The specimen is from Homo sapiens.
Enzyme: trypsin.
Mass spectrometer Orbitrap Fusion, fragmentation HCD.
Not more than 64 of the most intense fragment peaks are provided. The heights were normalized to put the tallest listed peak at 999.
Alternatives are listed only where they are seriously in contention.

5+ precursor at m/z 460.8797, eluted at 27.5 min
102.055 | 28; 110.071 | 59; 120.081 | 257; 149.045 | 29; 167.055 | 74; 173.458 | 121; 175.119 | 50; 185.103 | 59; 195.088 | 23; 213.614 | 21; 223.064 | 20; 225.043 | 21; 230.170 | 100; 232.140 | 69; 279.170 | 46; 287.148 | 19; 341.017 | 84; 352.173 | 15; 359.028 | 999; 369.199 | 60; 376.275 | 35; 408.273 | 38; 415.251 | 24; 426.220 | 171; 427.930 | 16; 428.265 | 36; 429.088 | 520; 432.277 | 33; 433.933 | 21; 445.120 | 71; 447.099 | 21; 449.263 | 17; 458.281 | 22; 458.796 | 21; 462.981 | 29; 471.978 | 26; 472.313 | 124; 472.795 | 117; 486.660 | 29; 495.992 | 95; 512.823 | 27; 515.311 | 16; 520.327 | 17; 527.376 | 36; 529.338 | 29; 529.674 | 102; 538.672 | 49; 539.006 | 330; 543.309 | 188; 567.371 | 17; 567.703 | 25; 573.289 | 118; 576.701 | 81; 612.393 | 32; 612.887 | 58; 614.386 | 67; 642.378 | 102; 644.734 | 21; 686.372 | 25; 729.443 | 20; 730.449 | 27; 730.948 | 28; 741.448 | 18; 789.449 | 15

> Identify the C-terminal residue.
Arginine, i.e. R.

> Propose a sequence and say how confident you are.
[+229.1629]-K[+229.1629]VEEIK[+229.1629]AELFGHGR
P(correct): 99%
Not ruled out: none

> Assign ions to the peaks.
mz,ion
175.119,y1
232.140,y2
369.199,y3
185.103,y3++
426.220,y4
213.614,y4++
573.289,y5
287.148,y5++
686.372,y6
408.273,b3++
472.795,b4++
529.338,b5++
472.313,b6+++
495.992,b7+++
539.006,b8+++
576.701,b9+++
644.734,b11+++
352.173,y3-NH3
520.327,b5-H2O++
102.055,immonium E
110.071,immonium H
120.081,immonium F
230.170,whole tag

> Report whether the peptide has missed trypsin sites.
The count is 2, after K1 and K6.

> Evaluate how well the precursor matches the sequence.
0.0 ppm, based on a calculated m/z of 460.8797.